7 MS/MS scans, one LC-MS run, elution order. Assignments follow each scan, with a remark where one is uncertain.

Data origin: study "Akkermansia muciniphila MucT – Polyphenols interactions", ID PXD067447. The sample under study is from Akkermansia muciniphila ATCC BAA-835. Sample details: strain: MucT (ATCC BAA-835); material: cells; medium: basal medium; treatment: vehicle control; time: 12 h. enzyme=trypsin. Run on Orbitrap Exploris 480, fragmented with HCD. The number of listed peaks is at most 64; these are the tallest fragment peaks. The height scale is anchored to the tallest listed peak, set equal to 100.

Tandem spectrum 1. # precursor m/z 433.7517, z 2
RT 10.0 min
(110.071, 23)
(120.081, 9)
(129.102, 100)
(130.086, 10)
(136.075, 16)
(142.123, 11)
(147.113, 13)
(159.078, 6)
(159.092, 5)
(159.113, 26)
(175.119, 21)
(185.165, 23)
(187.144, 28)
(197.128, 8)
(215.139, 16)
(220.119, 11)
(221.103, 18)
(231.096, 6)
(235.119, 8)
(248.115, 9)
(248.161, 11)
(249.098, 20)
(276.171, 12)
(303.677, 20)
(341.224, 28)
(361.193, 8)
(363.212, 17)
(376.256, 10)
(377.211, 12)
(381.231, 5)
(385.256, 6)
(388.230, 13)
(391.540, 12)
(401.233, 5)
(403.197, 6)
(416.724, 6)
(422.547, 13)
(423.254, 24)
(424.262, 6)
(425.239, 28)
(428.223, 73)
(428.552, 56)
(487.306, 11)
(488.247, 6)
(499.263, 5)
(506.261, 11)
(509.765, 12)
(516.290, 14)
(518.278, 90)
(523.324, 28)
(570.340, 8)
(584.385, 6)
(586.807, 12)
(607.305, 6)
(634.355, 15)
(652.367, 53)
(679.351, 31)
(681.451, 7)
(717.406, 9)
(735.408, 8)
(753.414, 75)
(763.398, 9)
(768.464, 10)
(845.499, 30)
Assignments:
m/z 147.113: y1 +K
m/z 248.161: y2 +T
m/z 376.256: y3 +K
m/z 523.324: y4 +F
m/z 652.367: y5 +E
m/z 753.414: y6 +T
m/z 377.211: y6(2+)
m/z 215.139: b2 +LT
m/z 129.102: y1-H2O
m/z 130.086: y1-NH3
m/z 634.355: y5-H2O
m/z 735.408: y6-H2O
m/z 197.128: b2-H2O
m/z 187.144: a2
m/z 425.239: parent-NH3(2+)
m/z 506.261: int TEFK
m/z 120.081: F immonium
Potential peptides:
  LTEFKTK, probability 85%
  ITEFKTK, probability 15%
The sequence fits with Ile and with Leu.
PTMs: none | Chemical formula: C40H67N9O12 | Mass error: -2.4 ppm | Backbone bonds with an ion: 6 of 6 | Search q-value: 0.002

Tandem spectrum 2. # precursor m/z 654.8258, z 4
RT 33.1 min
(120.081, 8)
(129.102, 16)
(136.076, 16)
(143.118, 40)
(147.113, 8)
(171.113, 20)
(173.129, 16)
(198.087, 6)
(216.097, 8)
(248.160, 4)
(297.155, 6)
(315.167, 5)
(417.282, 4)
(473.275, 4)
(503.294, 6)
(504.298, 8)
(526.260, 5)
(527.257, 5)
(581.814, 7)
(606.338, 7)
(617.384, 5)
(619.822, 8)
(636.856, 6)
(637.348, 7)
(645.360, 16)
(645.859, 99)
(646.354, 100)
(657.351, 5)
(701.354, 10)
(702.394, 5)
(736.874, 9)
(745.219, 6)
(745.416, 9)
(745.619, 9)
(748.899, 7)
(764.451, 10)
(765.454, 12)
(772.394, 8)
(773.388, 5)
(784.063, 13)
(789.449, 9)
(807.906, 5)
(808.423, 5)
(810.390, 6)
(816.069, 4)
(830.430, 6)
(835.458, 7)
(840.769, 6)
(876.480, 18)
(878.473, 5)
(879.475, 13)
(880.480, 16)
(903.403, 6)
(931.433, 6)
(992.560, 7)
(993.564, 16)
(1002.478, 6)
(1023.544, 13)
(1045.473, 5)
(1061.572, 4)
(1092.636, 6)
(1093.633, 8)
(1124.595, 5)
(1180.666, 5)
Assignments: nothing assigned
Potential peptides: unknown

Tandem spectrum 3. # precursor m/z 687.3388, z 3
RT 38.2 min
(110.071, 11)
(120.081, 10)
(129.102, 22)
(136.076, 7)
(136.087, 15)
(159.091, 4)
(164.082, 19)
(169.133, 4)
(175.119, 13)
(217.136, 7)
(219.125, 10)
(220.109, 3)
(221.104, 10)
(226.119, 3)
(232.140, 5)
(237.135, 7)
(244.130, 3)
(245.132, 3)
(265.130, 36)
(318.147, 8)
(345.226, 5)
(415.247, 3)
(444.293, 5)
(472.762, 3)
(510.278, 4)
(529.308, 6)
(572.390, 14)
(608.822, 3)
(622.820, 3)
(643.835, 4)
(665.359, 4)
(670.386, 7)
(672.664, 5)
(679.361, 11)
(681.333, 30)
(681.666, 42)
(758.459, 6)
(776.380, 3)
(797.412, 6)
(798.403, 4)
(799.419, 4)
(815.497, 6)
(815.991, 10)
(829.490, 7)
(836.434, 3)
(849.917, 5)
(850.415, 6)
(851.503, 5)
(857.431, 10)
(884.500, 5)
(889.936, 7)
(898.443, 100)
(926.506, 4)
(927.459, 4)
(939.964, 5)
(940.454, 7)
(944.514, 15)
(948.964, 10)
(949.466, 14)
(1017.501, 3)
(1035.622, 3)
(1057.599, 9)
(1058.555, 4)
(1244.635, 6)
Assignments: nothing assigned
Potential peptides: unassigned

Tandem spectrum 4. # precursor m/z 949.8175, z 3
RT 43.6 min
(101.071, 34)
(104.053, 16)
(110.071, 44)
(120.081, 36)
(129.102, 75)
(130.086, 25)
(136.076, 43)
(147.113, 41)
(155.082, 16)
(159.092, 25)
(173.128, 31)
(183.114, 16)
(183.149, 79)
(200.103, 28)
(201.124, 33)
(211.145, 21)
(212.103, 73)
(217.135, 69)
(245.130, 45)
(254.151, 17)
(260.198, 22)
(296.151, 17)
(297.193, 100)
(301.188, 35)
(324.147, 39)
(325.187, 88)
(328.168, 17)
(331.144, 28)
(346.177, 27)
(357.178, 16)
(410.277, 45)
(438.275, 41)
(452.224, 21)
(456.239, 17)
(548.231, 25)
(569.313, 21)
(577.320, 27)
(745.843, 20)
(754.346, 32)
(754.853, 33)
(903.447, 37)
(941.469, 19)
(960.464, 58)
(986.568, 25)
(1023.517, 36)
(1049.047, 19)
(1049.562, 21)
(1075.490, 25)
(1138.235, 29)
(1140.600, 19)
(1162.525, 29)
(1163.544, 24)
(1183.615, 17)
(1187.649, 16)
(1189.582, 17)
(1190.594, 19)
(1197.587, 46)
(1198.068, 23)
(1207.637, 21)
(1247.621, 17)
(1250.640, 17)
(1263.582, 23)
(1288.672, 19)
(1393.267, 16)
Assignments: nothing assigned
Potential peptides: no confident match

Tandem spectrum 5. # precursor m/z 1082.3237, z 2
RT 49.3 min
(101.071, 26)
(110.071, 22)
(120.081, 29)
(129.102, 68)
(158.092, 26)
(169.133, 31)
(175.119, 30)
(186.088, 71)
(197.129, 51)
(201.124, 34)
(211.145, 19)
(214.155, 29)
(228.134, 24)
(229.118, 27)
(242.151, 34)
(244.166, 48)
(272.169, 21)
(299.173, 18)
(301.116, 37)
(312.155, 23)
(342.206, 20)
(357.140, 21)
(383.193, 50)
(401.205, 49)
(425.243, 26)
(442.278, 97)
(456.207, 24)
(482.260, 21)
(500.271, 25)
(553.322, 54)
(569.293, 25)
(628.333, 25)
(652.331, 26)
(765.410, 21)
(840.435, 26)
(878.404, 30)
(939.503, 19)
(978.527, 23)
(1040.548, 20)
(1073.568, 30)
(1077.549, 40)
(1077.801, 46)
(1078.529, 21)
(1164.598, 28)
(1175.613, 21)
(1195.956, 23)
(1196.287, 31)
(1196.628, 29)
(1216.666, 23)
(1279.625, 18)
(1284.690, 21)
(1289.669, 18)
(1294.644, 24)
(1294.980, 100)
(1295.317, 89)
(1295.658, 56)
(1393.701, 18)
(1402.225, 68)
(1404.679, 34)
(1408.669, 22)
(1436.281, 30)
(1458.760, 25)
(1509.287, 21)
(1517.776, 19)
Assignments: nothing assigned
Potential peptides: unknown

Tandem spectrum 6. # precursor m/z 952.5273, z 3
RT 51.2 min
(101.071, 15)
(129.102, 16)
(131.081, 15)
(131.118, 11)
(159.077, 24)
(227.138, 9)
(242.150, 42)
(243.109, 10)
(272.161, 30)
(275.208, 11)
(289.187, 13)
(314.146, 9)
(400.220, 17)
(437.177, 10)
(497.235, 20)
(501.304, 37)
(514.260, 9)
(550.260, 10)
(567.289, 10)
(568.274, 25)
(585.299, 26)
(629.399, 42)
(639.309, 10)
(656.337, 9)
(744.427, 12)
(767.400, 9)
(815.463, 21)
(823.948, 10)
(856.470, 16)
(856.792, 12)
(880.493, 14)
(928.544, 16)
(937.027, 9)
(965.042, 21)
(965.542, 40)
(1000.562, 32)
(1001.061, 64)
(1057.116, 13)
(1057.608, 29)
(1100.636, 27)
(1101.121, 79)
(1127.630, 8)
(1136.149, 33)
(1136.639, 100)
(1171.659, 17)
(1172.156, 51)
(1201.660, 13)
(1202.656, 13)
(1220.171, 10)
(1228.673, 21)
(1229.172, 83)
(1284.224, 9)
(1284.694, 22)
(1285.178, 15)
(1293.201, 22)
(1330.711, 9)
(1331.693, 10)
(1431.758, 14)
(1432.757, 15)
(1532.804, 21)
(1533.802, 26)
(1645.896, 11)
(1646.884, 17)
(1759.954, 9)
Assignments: nothing assigned
Potential peptides: unidentified

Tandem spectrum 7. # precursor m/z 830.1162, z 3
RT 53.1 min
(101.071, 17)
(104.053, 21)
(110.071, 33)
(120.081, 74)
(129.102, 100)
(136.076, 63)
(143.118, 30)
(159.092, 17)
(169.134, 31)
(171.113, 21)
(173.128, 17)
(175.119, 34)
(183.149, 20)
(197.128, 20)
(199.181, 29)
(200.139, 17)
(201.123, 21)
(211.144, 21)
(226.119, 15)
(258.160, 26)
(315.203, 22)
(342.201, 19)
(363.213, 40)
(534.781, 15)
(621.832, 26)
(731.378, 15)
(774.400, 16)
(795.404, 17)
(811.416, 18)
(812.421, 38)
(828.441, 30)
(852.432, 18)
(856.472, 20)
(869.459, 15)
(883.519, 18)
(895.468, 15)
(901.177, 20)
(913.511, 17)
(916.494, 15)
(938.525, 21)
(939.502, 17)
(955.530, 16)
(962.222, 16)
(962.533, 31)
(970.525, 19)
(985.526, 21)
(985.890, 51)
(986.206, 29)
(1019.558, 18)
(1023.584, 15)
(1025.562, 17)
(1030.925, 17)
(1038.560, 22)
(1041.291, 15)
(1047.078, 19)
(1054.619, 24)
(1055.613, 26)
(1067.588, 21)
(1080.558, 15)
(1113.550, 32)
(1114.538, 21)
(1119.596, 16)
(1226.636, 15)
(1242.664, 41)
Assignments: nothing assigned
Potential peptides: no peptide assigned